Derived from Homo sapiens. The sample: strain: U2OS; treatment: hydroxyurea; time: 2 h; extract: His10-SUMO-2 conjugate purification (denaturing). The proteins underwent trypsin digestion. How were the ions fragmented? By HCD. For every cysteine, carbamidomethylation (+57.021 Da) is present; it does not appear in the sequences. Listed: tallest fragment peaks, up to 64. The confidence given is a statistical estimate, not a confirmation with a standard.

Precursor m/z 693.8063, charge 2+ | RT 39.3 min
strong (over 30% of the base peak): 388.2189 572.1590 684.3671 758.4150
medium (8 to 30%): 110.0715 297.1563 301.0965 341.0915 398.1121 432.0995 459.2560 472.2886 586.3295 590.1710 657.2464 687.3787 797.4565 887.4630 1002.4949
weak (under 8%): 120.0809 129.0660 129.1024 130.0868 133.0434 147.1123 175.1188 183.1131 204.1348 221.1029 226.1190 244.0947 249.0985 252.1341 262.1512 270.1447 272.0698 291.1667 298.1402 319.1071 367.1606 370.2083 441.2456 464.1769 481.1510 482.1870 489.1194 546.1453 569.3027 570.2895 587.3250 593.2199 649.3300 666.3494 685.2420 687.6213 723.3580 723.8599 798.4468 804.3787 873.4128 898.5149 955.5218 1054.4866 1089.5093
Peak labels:
  129.1024 y1-H2O+
  130.0868 y1-NH3+
  133.0434 immonium C(cam)
  147.1123 y1+
  204.1348 y2+
  226.1190 int. PQ
  272.0698 b2+
  291.1667 y3+
  297.1563 int. PQA
  301.0965 int. CGT-H2O
  319.1071 int. CGT
  370.2083 y4-H2O+
  388.2189 y4+
  432.0995 b3+
  441.2456 y5-H2O+
  459.2560 y5+
  489.1194 b4+
  569.3027 y6-H2O+
  570.2895 y6-NH3+
  572.1590 b5-H2O+
  590.1710 b5+
  666.3494 y7-H2O+
  684.3671 y7+
  685.2420 b6-H2O+
  797.4565 y8+
  955.5218 y10+
Proposed peptides: {"[Gln->pyro-Glu]-QCCGTLPQAPSGK": "high"}
Modifications: cyclisation to pyroglutamate on the N-terminus; Mass error: -6.3 ppm; Intensity explained: 58%; Protein: Proton-coupled zinc antiporter SLC30A1 (SLC30A1, Q9Y6M5); Position in protein: 445-457; Precursor neutral mass: 1385.598 Da